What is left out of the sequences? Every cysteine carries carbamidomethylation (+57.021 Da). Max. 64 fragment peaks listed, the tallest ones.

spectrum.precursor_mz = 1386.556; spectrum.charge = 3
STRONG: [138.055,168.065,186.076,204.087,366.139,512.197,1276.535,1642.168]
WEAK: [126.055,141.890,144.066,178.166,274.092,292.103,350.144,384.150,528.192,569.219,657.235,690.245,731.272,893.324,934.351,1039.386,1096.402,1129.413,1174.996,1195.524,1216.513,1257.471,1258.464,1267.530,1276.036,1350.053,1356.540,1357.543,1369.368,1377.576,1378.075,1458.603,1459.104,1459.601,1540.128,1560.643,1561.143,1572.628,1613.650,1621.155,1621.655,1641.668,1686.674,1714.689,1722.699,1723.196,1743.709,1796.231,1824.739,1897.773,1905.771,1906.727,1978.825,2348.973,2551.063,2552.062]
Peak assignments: no ion series assigned
Match: no peptide assigned

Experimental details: Proteins reduced (DTT), alkylated (iodoacetamide), trypsin digested twice, desalted on C18/HLB; intact glycopeptides enriched by Oasis MAX and/or ZIC-HILIC in different orders; some treated with exoglycosidases; LC-MS/MS on Orbitrap Fusion Lumos with stepped collision energy. Sample conditions: organism: Mus musculus; material: brain; treatment: untreated; extract: C18 desalting, MAX then HILIC glycopeptide enrichment. The peptides come from proteins digested with trypsin. How were the spectra acquired? On Orbitrap Fusion Lumos, using HCD.